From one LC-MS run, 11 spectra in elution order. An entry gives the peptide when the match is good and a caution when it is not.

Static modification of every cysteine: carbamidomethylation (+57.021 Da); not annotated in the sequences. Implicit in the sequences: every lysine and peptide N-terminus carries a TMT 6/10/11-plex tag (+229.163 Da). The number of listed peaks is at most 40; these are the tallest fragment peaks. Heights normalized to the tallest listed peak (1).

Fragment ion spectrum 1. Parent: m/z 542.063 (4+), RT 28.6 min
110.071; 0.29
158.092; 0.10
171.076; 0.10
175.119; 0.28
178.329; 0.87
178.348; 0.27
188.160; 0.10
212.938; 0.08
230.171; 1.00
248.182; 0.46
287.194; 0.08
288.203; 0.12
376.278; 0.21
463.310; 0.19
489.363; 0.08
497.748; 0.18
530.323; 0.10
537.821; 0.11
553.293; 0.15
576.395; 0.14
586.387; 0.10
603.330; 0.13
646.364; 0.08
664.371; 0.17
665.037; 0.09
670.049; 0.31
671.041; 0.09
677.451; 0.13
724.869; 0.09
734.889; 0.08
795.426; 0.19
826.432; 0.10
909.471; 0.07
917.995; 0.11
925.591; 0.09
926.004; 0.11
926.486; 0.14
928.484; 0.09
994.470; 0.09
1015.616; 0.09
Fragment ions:
* 110.071 = Imm-H
* 230.171 = cleaved tag
* 376.278 = y1
* 463.310 = y2
* 497.748 = b7^2
* 576.395 = y3
* 586.387 = y6^2
* 677.451 = y4
* 795.426 = b10^2
* 994.470 = b7
Sequence: YSGREGDKHTLSK
Estimated probability: 0.90

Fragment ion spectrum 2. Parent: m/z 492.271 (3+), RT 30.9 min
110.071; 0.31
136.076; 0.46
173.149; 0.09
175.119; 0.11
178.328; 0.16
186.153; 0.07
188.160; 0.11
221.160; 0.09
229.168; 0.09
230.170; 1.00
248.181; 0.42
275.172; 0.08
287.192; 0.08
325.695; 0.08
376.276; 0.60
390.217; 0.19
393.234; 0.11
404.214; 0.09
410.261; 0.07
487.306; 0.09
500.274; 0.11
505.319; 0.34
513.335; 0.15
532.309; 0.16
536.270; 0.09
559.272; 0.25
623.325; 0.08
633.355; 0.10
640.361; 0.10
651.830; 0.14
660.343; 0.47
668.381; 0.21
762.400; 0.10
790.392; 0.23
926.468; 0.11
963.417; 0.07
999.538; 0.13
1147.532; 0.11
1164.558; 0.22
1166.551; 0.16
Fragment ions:
* 136.076 = Imm-Y
* 230.170 = cleaved tag
* 275.172 = b2^2
* 376.276 = y1
* 393.234 = b1
* 404.214 = b4^2
* 487.306 = y2-H2O
* 505.319 = y2
* 532.309 = b2-NH3
* 668.381 = y3
* 790.392 = b4-NH3
* 926.468 = y5
Sequence: YREEYEK
Estimated probability: 0.99

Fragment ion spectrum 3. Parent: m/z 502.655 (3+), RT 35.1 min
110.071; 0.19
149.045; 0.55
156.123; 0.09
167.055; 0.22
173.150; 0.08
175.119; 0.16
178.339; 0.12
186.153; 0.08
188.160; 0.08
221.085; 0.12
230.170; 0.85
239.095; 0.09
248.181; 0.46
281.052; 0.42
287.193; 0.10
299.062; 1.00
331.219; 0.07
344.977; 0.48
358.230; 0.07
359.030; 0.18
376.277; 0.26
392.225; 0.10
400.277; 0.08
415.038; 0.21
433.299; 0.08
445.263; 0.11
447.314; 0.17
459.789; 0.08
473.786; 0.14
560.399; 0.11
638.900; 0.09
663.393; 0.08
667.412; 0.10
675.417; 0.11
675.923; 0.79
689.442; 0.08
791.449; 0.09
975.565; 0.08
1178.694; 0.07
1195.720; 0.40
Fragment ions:
* 230.170 = cleaved tag
* 331.219 = b1
* 376.277 = y1
* 447.314 = y2
* 473.786 = b4^2
* 560.399 = y3
* 689.442 = y4
Sequence: TKEELAK
Estimated probability: 0.90

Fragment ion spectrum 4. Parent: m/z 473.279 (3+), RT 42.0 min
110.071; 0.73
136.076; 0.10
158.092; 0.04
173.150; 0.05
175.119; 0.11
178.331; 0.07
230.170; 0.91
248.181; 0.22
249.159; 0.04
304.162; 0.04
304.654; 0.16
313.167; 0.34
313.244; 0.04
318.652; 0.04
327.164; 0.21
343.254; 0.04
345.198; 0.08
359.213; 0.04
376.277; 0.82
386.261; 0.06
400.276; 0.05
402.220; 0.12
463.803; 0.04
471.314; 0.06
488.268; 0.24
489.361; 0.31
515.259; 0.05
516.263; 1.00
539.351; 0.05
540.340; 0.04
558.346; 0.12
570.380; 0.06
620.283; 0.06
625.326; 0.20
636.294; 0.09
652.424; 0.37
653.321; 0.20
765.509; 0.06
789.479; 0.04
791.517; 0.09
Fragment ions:
* 110.071 = Imm-H
* 136.076 = Imm-Y
* 230.170 = cleaved tag
* 318.652 = b4-NH3^2
* 327.164 = b4^2
* 345.198 = b1
* 376.277 = y1
* 402.220 = b2
* 488.268 = a3
* 489.361 = y2
* 516.263 = b3
* 625.326 = a4
* 636.294 = b4-NH3
* 652.424 = y3
* 653.321 = b4
* 765.509 = y4
Sequence: DGNHLYLK
Estimated probability: 0.99

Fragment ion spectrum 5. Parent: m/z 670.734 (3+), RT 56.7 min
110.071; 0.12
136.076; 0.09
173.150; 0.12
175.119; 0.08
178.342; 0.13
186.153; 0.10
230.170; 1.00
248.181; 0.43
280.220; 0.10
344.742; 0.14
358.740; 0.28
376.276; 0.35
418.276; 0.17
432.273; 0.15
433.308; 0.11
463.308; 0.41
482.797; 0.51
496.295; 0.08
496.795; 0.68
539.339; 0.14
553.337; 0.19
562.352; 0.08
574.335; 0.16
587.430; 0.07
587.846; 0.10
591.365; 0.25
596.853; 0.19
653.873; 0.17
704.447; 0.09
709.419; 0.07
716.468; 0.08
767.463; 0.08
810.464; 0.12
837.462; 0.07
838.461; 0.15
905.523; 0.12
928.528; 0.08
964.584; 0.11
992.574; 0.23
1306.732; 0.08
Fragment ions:
* 230.170 = cleaved tag
* 358.740 = b2^2
* 376.276 = y1
* 432.273 = b3^2
* 463.308 = y2
* 496.795 = b4^2
* 553.337 = b5^2
* 574.335 = y8^2
* 587.430 = b1
* 587.846 = b6-H2O^2
* 591.365 = y3
* 596.853 = b6^2
* 653.873 = b7^2
* 704.447 = y4
* 716.468 = b2
* 905.523 = y6
* 964.584 = a4
* 992.574 = b4
* 1306.732 = b7
Sequence: KEFEISNLQSK
Estimated probability: 0.99

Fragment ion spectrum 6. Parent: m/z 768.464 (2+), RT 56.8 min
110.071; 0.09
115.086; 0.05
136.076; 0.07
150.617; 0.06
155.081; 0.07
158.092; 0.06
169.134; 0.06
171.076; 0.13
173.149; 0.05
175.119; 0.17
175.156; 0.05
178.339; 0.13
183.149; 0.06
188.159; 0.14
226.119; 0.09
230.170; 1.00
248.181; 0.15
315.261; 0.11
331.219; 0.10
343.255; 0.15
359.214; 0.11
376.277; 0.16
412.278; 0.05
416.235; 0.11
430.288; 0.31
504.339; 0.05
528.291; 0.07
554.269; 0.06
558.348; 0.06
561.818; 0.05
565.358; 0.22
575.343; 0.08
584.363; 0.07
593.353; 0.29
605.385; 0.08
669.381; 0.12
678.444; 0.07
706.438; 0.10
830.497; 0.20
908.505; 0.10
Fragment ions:
* 136.076 = Imm-Y
* 230.170 = cleaved tag
* 315.261 = a1
* 343.255 = b1
* 376.277 = y1
* 412.278 = b2-H2O
* 430.288 = b2
* 504.339 = y2
* 565.358 = a3
* 575.343 = b3-H2O
* 593.353 = b3
* 605.385 = y3
* 678.444 = a4
* 706.438 = b4
* 830.497 = y5
Sequence: LSYIPQTQK
Estimated probability: 0.99

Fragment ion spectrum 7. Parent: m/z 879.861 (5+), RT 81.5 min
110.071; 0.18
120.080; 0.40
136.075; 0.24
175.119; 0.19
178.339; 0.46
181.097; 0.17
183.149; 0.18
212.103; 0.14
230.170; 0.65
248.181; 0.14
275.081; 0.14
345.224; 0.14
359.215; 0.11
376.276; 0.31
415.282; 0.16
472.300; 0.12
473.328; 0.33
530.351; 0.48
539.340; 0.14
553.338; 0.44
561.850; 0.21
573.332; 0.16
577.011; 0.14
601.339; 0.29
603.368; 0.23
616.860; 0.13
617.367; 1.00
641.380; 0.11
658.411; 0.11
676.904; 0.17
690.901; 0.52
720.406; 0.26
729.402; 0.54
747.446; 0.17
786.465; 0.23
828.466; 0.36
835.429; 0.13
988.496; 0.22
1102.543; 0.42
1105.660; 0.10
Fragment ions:
* 120.080 = Imm-F
* 136.075 = Imm-Y
* 175.119 = y1
* 230.170 = cleaved tag
* 345.224 = y3
* 415.282 = b3^2
* 553.338 = b5^2
* 573.332 = y5
* 617.367 = b6^2
* 690.901 = b7^2
* 720.406 = y6
* 747.446 = b8^2
* 835.429 = y7
* 1105.660 = b5
Sequence: KIEFEQFLPM[Oxidation]MQAISNNKDQATYEDFVEGLR
Estimated probability: 0.45
Other candidates: KIEFEQFLPMM[Oxidation]QAISNNKDQATYEDFVEGLR (0.40)
Positional isomers that this scan does not fully resolve.
Probable second peptide in the scan: ELEQVCNPIISGLYQGAGGPGPGGFGAQGPK (4+), giving y1 376.276, b2 472.300, y2 473.328, y3 530.351, b3 601.339, y4 658.411, b4 729.402, y6 786.465, b5 828.466, b6 988.496, b7 1102.543

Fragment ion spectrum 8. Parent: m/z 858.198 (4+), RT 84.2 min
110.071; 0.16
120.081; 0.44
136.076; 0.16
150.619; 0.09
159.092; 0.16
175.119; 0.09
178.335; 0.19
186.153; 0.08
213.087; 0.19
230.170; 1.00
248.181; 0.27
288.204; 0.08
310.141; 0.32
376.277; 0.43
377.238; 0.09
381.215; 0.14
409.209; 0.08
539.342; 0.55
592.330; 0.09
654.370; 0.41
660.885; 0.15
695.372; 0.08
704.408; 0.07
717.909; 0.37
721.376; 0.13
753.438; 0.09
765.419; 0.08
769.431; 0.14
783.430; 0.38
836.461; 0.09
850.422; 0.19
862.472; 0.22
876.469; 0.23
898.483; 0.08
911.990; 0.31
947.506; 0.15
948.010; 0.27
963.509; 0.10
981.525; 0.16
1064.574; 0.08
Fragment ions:
* 120.081 = Imm-F
* 136.076 = Imm-Y
* 159.092 = Imm-W
* 213.087 = internal-PD
* 230.170 = cleaved tag
* 310.141 = internal-PPD
* 376.277 = y1
* 377.238 = b1
* 409.209 = internal-PPDV
* 539.342 = y2
* 592.330 = b3
* 654.370 = y3
* 660.885 = b7^2
* 695.372 = y11^2
* 717.909 = b8^2
* 721.376 = b4
* 753.438 = y4
* 783.430 = b9^2
* 850.422 = b5
* 876.469 = b10^2
* 911.990 = b11^2
* 947.506 = b12^2
* 948.010 = b12^2 iso1
* 963.509 = b6
* 981.525 = y7
Sequence: FSQEEIKNMWAAFPPDVGGNVDYK
Estimated probability: 0.99

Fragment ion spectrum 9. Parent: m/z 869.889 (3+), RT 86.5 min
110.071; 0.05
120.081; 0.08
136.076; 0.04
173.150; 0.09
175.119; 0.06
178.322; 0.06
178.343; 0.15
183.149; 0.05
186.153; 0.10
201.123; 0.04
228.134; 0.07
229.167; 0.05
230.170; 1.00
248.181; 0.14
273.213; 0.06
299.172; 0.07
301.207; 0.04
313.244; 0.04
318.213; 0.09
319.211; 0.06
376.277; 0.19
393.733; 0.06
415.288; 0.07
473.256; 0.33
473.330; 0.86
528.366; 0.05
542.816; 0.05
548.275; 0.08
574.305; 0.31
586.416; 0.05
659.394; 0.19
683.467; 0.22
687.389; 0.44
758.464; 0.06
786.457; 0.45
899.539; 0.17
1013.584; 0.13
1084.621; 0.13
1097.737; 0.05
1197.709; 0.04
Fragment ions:
* 201.123 = internal-IS
* 228.134 = internal-LN
* 230.170 = cleaved tag
* 273.213 = a1
* 299.172 = internal-LNA
* 301.207 = b1
* 376.277 = y1
* 415.288 = internal-GK
* 473.256 = b3
* 473.330 = y2
* 574.305 = b4
* 586.416 = y3
* 659.394 = a5
* 683.467 = y4
* 687.389 = b5
* 758.464 = a6
* 786.457 = b6
* 899.539 = b7
* 1013.584 = b8
* 1084.621 = b9
* 1097.737 = y6
* 1197.709 = b10
Sequence: AGDTIVLNAISILGKPLPK
Estimated probability: 0.99

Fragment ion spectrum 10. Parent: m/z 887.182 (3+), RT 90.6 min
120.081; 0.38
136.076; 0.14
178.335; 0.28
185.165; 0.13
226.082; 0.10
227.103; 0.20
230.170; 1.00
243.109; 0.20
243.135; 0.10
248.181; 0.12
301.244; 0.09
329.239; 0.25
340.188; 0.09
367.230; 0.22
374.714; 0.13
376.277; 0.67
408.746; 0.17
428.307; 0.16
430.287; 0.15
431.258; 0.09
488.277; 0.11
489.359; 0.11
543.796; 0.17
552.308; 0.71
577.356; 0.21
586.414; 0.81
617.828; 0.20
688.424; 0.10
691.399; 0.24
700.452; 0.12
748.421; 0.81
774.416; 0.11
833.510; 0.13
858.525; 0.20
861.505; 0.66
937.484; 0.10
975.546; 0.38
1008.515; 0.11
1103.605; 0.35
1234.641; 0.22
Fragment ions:
* 120.081 = Imm-F
* 230.170 = cleaved tag
* 243.109 = internal-NQ
* 243.135 = internal-IE
* 301.244 = a1
* 329.239 = b1
* 376.277 = y1
* 430.287 = b2
* 489.359 = y2
* 577.356 = b3
* 586.414 = y3
* 691.399 = b4
* 700.452 = y4
* 748.421 = b5
* 833.510 = a6
* 858.525 = y6
* 861.505 = b6
* 975.546 = b7
* 1103.605 = b8
* 1234.641 = b9
Sequence: VTFNGLNQMIVIELGTNPLK
Estimated probability: 0.99

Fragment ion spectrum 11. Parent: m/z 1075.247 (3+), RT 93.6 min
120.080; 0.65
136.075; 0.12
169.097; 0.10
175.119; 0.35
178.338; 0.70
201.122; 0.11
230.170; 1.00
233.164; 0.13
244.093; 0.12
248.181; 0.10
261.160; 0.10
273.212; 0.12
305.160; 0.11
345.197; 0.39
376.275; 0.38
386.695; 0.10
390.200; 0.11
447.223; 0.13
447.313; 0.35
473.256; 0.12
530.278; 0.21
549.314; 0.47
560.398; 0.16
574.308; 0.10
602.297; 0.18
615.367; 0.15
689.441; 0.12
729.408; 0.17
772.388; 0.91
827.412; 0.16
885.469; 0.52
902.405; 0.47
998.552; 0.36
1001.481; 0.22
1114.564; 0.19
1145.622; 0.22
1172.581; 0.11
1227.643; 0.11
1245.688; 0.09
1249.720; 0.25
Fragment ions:
* 120.080 = Imm-F
* 230.170 = cleaved tag
* 376.275 = y1
* 390.200 = b1
* 447.223 = b2
* 447.313 = y2
* 560.398 = y3
* 689.441 = y4
* 772.388 = b5
* 885.469 = b6
* 998.552 = b7
* 1145.622 = b8
Sequence: CGPIDLLFVLDSSESIGLQNFEIAK
Estimated probability: 0.90

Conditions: Sample source (organism): Homo sapiens. The study screens proteins in lower extremity arteries from patients with type 2 diabetes and from non-diabetic controls to find therapeutic targets for diabetic vascular complications. Three diabetic and three control artery samples, obtained at amputation, were labelled with a 6-plex TMT and measured together in repeated injections. The sample: material: lower extremity artery. Proteolysis was carried out with trypsin. Instrument and fragmentation method: TripleTOF 5600, HCD.